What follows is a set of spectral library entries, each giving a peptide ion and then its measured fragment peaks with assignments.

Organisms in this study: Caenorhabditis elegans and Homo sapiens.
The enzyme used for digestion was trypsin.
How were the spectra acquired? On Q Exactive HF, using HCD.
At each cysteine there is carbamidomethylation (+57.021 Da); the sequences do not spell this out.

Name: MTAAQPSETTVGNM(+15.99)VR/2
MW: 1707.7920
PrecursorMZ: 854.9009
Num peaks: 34
121.377 78
129.102 133
133.708 92
136.061 225
146.472 90
152.056 135
160.079 104
174.012 93
175.119 193 y1
188.838 97
196.641 125
215.085 221 b2-H2O
233.094 118 b2
245.368 95
260.104 107
271.140 181 int AAQ
272.170 247
286.121 390 b3-H2O
303.617 200
303.659 651
304.094 174
304.131 246 b3
330.057 103
375.170 243 b4
528.290 145 y5-CH4SO
592.282 175 y5
624.304 101
691.355 116 y6
801.875 105
1022.482 101 y9
1142.579 999 y11-CH4SO
1206.574 707 y11
1244.820 106
1443.248 107
Probability: 0.99